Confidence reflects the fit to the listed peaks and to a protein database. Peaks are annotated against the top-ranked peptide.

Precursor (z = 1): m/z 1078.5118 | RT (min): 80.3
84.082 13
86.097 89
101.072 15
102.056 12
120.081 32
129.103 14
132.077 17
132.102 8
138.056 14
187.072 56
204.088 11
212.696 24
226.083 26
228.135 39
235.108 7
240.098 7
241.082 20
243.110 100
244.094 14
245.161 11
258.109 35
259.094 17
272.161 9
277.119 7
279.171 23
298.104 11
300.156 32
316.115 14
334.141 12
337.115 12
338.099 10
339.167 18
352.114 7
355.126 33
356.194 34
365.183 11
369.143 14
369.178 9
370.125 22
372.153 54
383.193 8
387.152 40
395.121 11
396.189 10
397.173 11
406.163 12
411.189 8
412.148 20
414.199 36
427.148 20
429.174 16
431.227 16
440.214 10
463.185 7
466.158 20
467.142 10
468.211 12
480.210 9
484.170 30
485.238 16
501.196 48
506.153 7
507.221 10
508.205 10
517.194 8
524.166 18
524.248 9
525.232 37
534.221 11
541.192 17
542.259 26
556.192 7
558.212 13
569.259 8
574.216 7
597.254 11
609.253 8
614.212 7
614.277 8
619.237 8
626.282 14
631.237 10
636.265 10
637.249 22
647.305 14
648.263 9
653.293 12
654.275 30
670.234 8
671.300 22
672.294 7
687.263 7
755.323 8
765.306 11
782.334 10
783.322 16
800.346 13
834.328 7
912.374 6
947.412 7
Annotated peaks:
ion	m/z
imm. L/I	86.097
imm. Q	101.072
imm. E	102.056
imm. F	120.081
y1	132.102
b2	187.072
a3	272.161
y2	279.171
b3	300.156
internal INQ	356.194
internal QEE-H2O	369.143
internal NQE	372.153
internal QEE	387.152
b4-H2O	396.189
b4-NH3	397.173
internal EEF	406.163
b4	414.199
internal EINQ	485.238
internal NQEE	501.196
b5-H2O	524.248
b5-NH3	525.232
internal QEEF	534.221
b5	542.259
y5-H2O	647.305
b6-H2O	653.293
b6-NH3	654.275
b6	671.300
b7-H2O	782.334
b7-NH3	783.322
b7	800.346
b8	947.412
Best candidate: GEINQEEFI
ID confidence: near certain
PTMs: none
Chemical formula: C47H71N11O18
Explained intensity: 43%
Backbone bonds with an ion: 7 of 8
Taxon: Homo sapiens
Measured neutral mass: 1077.505 Da
Order taken from the database: G1-E2

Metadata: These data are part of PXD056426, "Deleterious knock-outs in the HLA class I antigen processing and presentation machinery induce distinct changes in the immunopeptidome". Sample species: Homo sapiens. Sample details: strain: HAP1; material: cultured cells; extract: HLA class I immunopeptides (W6/32 immunoprecipitation). Prep note: protease digestion skipped. Mass spectrometer: Q Exactive HF. Fragmentation method: HCD.